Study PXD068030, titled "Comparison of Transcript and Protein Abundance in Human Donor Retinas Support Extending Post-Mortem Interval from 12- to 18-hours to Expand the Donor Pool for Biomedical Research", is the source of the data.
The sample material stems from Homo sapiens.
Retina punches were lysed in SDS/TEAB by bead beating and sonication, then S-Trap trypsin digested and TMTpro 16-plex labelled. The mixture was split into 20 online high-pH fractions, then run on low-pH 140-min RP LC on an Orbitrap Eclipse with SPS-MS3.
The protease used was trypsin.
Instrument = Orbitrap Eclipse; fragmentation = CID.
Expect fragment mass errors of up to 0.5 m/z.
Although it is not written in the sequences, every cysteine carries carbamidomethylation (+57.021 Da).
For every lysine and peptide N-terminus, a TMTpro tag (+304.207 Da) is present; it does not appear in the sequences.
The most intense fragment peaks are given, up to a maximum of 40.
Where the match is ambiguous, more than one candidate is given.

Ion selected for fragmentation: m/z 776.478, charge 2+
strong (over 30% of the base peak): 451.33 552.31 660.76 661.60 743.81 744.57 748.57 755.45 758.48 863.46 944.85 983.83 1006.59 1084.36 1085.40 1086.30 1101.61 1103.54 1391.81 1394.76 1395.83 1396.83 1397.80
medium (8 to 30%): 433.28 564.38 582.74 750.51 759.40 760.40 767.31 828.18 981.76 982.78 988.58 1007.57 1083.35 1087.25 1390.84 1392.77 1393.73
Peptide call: QIQQWIK, 0.98
Modifications: only the fixed ones
Formula: C60[13C]14H120N14[15N]4O17
Calculated monoisotopic mass: 1550.9430 Da
Backbone bonds with an ion: 5 of 6
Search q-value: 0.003
Protein: Translation initiation factor IF-3, mitochondrial (MTIF3, Q9H2K0)
Residues: 178-184
Precursor neutral mass: 1550.941 Da
Order not shown by the fragments: none
Marked peaks:
433.28 → b1
451.33 → y1
564.38 → y2
750.51 → y3
767.31 → parent-H2O(2+)
988.58 → b5
1006.59 → y5
1007.57 → y5+i
1101.61 → b6